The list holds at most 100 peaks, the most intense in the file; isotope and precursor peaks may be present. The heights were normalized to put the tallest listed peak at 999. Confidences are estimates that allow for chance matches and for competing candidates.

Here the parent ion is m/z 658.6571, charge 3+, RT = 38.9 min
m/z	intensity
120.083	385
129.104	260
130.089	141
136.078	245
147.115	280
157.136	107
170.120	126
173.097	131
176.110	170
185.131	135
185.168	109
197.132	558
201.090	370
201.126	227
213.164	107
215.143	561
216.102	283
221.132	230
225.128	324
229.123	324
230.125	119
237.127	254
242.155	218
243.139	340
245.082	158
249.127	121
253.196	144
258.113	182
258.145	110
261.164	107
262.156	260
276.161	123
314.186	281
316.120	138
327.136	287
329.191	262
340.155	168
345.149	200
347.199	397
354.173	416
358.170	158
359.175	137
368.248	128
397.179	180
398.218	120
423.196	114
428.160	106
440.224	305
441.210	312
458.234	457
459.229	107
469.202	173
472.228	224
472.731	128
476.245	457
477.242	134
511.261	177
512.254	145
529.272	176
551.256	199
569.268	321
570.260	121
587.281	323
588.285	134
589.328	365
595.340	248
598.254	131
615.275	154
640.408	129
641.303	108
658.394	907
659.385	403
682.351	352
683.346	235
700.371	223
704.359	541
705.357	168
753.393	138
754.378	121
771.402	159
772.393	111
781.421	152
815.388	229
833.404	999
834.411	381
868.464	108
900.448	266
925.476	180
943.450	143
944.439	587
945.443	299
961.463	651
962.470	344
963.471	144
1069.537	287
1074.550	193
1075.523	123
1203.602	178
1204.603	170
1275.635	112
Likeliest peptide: ELESQLAEIQEDLEAEK
Match probability: 99%
Close rivals: none found
Elemental formula: C83H136N20O35
Monoisotopic mass: 1972.9477 Da
Matched intensity: 52%
Observed mass: 1972.949 Da
Order not fixed by the main ion series: E1-L2, E3-Q5, L6-A7
Fragment ions: 129.104 (y1-H2O+); 130.089 (y1-NH3+); 147.115 (y1+); 215.143 (a2+); 225.128 (b2-H2O+); 243.139 (b2+); 276.161 (y2+); 327.136 (int. ESQ-H2O); 329.191 (y3-H2O+); 340.155 (int. EDL-H2O); 345.149 (int. ESQ); 347.199 (y3+); 354.173 (b3-H2O+); 358.170 (int. EDL); 441.210 (b4-H2O+); 458.234 (y4-H2O+); 472.228 (y8-H2O++); 472.731 (y8-H2O++ M+1); 476.245 (y4+); 569.268 (b5-H2O+); 587.281 (b5+); 588.285 (b5+ M+1); 589.328 (y5+); 682.351 (b6-H2O+); 704.359 (y6+); 705.357 (y6+ M+1); 753.393 (b7-H2O+); 754.378 (b7-NH3+); 771.402 (b7+); 815.388 (y7-H2O+); 833.404 (y7+); 834.411 (y7+ M+1); 900.448 (b8+); 943.450 (y8-H2O+); 944.439 (y8-NH3+); 945.443 (y8-NH3+ M+1); 961.463 (y8+); 962.470 (y8+ M+1); 963.471 (y8+ M+2); 1074.550 (y9+); 1203.602 (y10+); 1204.603 (y10+ M+1)

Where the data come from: The sample was sourced from Drosophila melanogaster. Sample details: strain: Schneider 2 (S2) cells; material: cultured cells; medium: Sf-900II serum-free medium. Enzymatic digestion was performed using trypsin.